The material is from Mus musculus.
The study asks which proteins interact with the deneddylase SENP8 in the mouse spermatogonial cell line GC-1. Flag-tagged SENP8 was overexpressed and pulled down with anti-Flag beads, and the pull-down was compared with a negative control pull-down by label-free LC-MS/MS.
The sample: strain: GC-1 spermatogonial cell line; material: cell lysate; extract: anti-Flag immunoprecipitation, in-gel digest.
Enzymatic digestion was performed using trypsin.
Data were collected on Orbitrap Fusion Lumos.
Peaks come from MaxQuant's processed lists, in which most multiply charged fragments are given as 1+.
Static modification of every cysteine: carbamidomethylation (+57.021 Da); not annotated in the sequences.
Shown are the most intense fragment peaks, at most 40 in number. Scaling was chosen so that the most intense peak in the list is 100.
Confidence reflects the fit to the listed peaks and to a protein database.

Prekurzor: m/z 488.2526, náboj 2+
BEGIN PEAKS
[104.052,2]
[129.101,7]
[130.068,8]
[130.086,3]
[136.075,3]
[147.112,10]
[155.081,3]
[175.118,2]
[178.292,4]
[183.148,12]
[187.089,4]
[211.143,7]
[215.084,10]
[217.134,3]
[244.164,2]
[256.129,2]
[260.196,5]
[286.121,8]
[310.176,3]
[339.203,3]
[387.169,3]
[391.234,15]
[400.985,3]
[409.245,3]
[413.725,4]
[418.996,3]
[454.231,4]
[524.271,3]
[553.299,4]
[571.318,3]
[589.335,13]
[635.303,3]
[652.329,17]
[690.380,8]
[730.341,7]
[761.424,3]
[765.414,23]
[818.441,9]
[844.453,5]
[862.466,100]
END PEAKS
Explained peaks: y1 +K 147.112, y3 +PF 391.234, y5 +PT 589.335, y6 +T 690.380, y7 +A 761.424, y8 +G 818.441, b2 +[Delta:H(2)C(2)]-MG 215.084, b3 +A 286.121, b4 +T 387.169, y1-H2O 129.101, y1-NH3 130.086, y5-H2O 571.318, a1 130.068, a2 187.089, Imm-M 104.052
Ranking:
1. [Delta:H(2)C(2)]-MGATPTPFK	strong, 85%
Modifications: an acetaldehyde adduct on the N-terminus; Matched intensity: 31%; Protein's organism: Mus musculus; Order taken from the database: P5-T6, P7-F8